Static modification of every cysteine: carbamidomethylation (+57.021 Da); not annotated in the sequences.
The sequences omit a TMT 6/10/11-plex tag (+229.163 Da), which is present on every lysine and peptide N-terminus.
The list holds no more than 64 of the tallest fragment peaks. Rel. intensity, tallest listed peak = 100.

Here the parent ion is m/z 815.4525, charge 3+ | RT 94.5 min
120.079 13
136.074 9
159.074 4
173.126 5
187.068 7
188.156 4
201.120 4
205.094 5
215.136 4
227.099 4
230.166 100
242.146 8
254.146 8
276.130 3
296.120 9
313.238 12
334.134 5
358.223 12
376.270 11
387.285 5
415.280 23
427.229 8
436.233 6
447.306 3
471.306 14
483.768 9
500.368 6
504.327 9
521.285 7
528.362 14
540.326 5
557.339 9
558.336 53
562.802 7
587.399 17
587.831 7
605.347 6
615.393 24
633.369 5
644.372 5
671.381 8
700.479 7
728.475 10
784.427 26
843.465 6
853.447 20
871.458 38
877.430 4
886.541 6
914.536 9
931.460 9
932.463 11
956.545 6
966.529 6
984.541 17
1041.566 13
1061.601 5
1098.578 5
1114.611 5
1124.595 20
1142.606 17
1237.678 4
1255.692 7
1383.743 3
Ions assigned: nothing assigned
Shortlist: unidentified
Precursor neutral mass: 2443.336 Da

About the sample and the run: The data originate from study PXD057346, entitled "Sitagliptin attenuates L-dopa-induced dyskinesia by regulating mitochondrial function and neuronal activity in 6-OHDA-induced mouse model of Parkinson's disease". The sample analysed here came from Mus musculus. Experimental condition: run type: fraction series; material: striatum; mixed conditions: vehicle + L-dopa and sitagliptin + L-dopa; fraction: fraction 11. The peptides come from proteins digested with trypsin. Recorded with HCD fragmentation (instrument: Orbitrap Exploris 240).